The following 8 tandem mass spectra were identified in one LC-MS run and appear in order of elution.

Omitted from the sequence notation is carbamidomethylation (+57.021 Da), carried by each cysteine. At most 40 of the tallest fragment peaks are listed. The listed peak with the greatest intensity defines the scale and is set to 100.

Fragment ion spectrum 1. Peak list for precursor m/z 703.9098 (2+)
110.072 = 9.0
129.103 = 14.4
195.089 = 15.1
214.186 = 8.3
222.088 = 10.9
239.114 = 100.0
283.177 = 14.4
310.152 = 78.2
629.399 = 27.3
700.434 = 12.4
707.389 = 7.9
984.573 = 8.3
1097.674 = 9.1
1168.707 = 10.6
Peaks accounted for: 110.072: imm. H, 129.103: y1-H2O, 239.114: b2, 283.177: internal PGK, 310.152: b3, 629.399: y6, 700.434: y7, 707.389: b7, 984.573: y10, 1097.674: y11, 1168.707: y12
Top hit: THAIGQVAPGKVTK [probable]
PTMs: none

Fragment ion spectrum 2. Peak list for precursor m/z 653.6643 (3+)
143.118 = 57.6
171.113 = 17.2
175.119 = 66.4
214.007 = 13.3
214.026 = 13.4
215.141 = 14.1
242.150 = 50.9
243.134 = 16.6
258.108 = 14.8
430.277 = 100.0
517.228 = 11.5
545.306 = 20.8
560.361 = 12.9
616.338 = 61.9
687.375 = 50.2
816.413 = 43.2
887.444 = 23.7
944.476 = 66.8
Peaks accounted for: 143.118: internal GL-CO, 171.113: internal GL, 175.119: y1, 242.150: b3, 243.134: internal LE, 258.108: internal GAE, 430.277: y4, 545.306: y5, 616.338: y6, 687.375: y7, 816.413: y8, 887.444: y9, 944.476: y10
Top hit: AGLEGSKEDKGAEAADAAIR [probable]
PTMs: none

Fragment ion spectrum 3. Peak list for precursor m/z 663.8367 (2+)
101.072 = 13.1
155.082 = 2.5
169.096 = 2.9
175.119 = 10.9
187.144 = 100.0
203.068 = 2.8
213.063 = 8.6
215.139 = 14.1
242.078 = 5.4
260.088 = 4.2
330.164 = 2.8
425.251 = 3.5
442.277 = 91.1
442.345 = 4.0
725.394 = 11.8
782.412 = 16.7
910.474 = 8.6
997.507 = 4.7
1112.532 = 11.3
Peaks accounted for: 155.082: internal GP, 169.096: internal PA, 175.119: y1, 187.144: a2, 203.068: internal DS, 215.139: b2, 242.078: internal DSG-H2O, 260.088: internal DSG, 330.164: b3, 425.251: y4-NH3, 442.277: y4, 725.394: y7, 782.412: y8, 910.474: y10, 997.507: y11, 1112.532: y12
Top hit: TIDSGAGPADPAVR [confident]
PTMs: none

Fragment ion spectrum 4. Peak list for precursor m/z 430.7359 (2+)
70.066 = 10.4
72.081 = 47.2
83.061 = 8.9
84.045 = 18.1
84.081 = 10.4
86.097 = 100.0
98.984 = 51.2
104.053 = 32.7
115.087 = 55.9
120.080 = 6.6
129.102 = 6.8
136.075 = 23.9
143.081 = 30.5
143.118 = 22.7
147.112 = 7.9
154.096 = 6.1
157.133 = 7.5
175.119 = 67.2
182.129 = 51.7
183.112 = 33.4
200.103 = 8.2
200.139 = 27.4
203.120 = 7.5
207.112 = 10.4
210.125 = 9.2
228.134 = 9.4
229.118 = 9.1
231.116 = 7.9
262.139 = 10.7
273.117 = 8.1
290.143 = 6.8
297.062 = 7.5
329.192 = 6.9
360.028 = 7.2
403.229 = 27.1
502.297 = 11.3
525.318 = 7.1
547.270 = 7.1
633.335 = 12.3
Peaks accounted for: 72.081: imm. V, 84.045: imm. Q-NH3, 86.097: imm. L/I, 104.053: imm. M, 175.119: y1, 200.139: a2, 203.120: internal VM-CO, 210.125: b2-H2O, 228.134: b2, 229.118: internal ID, 231.116: internal VM, 273.117: y2-NH3, 290.143: y2, 403.229: y3, 502.297: y4, 633.335: y5
Top hit: QVMVIDR [confident]
PTMs: none

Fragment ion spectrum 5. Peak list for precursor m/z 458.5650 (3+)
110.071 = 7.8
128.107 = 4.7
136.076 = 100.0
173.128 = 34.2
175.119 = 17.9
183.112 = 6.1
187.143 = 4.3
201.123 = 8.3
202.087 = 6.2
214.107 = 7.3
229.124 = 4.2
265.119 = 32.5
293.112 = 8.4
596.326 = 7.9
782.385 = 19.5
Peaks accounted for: 110.071: imm. H, 136.076: imm. Y, 173.128: internal VT-CO, 175.119: y1, 183.112: internal VT-H2O, 201.123: internal VT, 265.119: a2, 293.112: b2, 596.326: y5, 782.385: y7
Top hit: YEVTVADGNIHR [probable]
PTMs: none

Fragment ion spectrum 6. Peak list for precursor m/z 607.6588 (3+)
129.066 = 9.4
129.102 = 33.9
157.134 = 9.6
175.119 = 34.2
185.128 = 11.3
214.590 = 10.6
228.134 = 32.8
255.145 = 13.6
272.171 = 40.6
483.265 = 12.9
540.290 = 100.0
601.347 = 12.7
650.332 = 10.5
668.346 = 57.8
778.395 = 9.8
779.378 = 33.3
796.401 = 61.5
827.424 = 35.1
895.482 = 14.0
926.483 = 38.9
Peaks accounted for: 129.066: internal AG, 175.119: y1, 228.134: internal VQ, 255.145: y2-NH3, 272.171: y2, 483.265: y4, 540.290: y5, 668.346: y6, 779.378: y7-NH3, 796.401: y7, 827.424: b9, 895.482: y8, 926.483: b10
Top hit: GKEGDIVAGVVQQGPNPR [probable]
PTMs: none; Source protein: Transcription termination/antitermination protein NusA (nusA, A0A147EXU5); Protein positions: 113-130

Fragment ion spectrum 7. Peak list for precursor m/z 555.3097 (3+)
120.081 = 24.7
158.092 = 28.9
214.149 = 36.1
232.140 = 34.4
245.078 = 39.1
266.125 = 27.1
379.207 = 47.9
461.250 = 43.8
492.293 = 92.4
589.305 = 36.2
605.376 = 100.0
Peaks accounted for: 158.092: y1-NH3, 232.140: y2, 245.078: internal DE, 266.125: b3, 379.207: b4, 461.250: y5, 492.293: b5, 589.305: y6, 605.376: b6
Top hit: HGALLIIDEIQTGAGR [probable]
PTMs: none; Source protein: Acetylornithine aminotransferase (argD, A0A147F1T5); Protein positions: 216-231

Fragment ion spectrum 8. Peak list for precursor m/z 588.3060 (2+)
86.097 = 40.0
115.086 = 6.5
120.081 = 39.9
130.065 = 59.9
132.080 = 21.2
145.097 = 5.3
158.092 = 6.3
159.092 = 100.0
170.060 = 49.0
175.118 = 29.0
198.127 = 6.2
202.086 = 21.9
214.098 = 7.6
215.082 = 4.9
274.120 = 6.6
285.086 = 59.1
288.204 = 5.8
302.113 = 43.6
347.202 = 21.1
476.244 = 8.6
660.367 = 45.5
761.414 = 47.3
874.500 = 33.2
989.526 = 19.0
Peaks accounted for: 86.097: imm. L/I, 158.092: y1-NH3, 159.092: imm. W, 175.118: y1, 274.120: a2, 302.113: b2, 347.202: y3, 476.244: y4, 660.367: y6, 761.414: y7, 874.500: y8, 989.526: y9
Top hit: WDLTALETAR [confident]
PTMs: none

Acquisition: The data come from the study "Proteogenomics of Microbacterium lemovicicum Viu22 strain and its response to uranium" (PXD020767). Biological source: Microbacterium sp. LEw-1055. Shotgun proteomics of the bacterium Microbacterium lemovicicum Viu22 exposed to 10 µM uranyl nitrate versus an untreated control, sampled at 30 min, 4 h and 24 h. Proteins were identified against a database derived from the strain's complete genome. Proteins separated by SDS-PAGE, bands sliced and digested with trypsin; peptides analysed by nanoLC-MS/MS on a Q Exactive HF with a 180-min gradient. The protease used was trypsin. Measurements were performed with Q Exactive HF as the instrument.